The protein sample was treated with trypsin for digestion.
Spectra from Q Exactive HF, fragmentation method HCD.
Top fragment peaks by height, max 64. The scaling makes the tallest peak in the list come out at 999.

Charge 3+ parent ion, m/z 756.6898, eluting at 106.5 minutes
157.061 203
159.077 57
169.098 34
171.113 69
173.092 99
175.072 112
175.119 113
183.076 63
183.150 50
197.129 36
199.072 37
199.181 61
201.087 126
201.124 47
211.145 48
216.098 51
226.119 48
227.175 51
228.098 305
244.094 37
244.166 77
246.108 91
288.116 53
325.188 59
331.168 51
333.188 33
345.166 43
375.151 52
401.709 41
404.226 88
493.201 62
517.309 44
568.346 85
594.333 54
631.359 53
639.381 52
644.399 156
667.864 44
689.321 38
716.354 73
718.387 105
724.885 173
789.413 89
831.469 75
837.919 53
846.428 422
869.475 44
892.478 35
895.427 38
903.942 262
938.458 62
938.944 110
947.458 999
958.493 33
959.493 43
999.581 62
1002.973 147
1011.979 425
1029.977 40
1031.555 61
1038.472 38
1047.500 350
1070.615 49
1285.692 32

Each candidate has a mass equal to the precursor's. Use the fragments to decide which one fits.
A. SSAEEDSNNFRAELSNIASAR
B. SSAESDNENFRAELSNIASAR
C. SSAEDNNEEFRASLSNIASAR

The peptide is SSAESDNENFRAELSNIASAR (B). Compare the matched b and y ions: 17 for A, 20 for B and 13 for C.

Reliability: firm, 99%
Assigned peaks:
  947.458 y17++
  1011.979 y18++
  846.428 y15++
  1047.500 y19++
  228.098 b3-H2O+
  903.942 y16++
  157.061 b2-H2O+
  724.885 y13++
  1002.973 y18-H2O++
  201.087 int AE
  175.119 y1+
  175.072 b2+
  938.944 y17-NH3++
  718.387 y7+
  173.092 int AE-CO
  246.108 b3+
  789.413 y14++
  404.226 y4+
  831.469 y8+
  183.076 int AE-H2O
  938.458 y17-H2O++
  1031.555 y10+
  159.077 int SA
  594.333 y11++
  631.359 y6+
  837.919 y15-NH3++
  375.151 b4+
  216.098 int NE-CO
  201.124 int LS
  517.309 y5+
  667.864 y12++
  895.427 y16-NH3++
  1038.472 b20-H2O++
  244.094 int NE
  333.188 y3+